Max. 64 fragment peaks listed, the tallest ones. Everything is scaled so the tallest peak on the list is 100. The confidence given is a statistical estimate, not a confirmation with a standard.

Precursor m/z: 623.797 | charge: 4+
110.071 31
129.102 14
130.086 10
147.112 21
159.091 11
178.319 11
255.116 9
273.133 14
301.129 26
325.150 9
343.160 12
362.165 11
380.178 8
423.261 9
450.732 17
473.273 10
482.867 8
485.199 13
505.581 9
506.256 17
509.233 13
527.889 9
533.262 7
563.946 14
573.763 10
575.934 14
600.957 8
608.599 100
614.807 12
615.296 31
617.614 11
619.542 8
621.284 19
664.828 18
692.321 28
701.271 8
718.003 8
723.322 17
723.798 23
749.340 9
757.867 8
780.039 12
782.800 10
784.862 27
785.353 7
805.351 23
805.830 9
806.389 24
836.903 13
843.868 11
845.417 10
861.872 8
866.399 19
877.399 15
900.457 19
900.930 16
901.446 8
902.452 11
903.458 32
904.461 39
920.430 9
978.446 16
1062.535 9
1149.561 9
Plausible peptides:
* GPSVHSGHYVAHVWTGQADSTGGGK - 99%
Molecular formula: C108H158N34O35
Calculated monoisotopic mass: 2491.1629 Da
Explained intensity: 33%
Bonds covered: 12 of 24
Peak assignments: immonium H at 110.071 | y1-18 at 129.102 | y1-17 at 130.086 | y1 at 147.112 | immonium W at 159.091 | b8(2+) at 380.178 | b14(3+) at 505.581 | y6 at 506.256 | y12-18(2+) at 573.763 | b17(3+) at 600.957 | b12(2+) at 615.296 | precursor-17(4+) at 619.542 | y7 at 621.284 | b13(2+) at 664.828 | y8 at 692.321 | y21(3+) at 718.003 | b14(2+) at 757.867 | y23(3+) at 780.039 | b16(2+) at 836.903 | y10 at 877.399 | b17(2+) at 900.930 | y11 at 978.446

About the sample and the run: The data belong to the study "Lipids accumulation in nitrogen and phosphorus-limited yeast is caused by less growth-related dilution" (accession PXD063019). Species listed for the study: Yarrowia lipolytica and Rhodotorula toruloides. Sample details: strain: IFO0880; material: cells; method: label-free data-dependent acquisition, Orbitrap Fusion Lumos. Protease for the digest: trypsin. The technique used to fragment the peptides was HCD.